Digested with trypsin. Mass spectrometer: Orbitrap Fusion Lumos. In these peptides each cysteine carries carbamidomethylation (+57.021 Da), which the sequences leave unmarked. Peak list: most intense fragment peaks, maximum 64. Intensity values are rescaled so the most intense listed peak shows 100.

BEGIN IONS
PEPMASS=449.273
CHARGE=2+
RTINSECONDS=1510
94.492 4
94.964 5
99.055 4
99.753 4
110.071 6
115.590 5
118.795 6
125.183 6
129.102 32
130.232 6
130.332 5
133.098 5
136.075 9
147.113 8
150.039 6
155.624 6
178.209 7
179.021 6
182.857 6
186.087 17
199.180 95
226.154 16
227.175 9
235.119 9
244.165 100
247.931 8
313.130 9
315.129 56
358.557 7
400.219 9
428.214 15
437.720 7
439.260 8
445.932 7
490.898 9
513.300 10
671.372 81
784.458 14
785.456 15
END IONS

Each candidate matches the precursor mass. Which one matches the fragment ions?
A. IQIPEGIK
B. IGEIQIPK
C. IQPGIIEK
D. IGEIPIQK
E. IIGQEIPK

Option E. Match counts for b and y ions: 2 for A, 3 for B, 2 for C, 2 for D and 5 for E.

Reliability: 0.98
Fragment assignments: [(129.102, "y1-H2O"), (147.113, "y1"), (186.087, "int GQ"), (199.180, "a2"), (226.154, "y2-H2O"), (227.175, "b2"), (244.165, "y2"), (315.129, "int GQE"), (428.214, "int IGQE"), (671.372, "y6"), (784.458, "y7")]